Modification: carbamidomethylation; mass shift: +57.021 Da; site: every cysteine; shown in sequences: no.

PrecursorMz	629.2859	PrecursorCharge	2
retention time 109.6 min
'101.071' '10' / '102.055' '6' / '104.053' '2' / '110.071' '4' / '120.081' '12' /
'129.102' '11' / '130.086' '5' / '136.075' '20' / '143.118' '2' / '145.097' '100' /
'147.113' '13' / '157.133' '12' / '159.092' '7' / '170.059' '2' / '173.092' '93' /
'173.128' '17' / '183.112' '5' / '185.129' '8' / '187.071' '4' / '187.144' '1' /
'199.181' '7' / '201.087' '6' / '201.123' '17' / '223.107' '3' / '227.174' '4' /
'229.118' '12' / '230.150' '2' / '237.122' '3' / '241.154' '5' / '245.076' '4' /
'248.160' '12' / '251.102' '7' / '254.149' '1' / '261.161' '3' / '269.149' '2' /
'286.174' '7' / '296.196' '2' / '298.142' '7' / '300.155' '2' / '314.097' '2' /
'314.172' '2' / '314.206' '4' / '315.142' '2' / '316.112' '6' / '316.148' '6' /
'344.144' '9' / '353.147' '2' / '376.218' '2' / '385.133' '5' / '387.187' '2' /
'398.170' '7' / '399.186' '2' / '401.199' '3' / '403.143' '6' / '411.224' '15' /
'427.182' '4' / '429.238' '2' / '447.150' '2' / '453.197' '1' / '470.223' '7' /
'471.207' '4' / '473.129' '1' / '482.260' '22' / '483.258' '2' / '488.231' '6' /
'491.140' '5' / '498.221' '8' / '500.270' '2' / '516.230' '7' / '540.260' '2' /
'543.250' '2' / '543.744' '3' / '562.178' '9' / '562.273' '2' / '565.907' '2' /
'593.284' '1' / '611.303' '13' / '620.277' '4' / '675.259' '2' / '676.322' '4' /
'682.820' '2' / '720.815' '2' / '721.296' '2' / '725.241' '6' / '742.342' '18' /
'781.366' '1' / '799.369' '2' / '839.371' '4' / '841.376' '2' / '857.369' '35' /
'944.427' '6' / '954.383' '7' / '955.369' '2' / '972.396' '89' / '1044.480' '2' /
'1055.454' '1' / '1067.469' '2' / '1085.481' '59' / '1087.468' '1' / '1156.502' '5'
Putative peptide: TAIDDMEAYTK
Confidence in the match: secure
Modified residues: none
Theoretical neutral mass: 1256.5595 Da
Precursor error: -1.8 ppm
Intensity explained: 72%
Bond coverage: 9 of 10
Protein match: Deoxynucleoside triphosphate triphosphohydrolase SAMHD1 (SAMHD1, Q9Y3Z3)
Protein positions: 411-421
Assigned peaks:
147.113	y1 +K
248.160	y2 +T
411.224	y3 +Y
482.260	y4 +A
611.303	y5 +E
742.342	y6 +M
857.369	y7 +D
972.396	y8 +D
1085.481	y9 +I
173.092	b2 +TA
286.174	b3 +I
401.199	b4 +D
516.230	b5 +D
129.102	y1-H2O
130.086	y1-NH3
230.150	y2-H2O
954.383	y8-H2O
955.369	y8-NH3
1067.469	y9-H2O
498.221	b5-H2O
145.097	a2
488.231	a5
620.277	precursor-H2O++
157.133	int. AI-CO
185.129	int. AI
201.087	int. EA
201.123	int. ID-CO
229.118	int. ID
300.155	int. AID
344.144	int. IDD
447.150	int. DMEA
491.140	int. DDME
102.055	imm(E)
104.053	imm(M)
136.075	imm(Y)

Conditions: Sampled organism(s): Homo sapiens. The sample: material: colorectal tissue, microdissected cells (FFPE); clinical group: normal mucosa. Fragmented by HCD.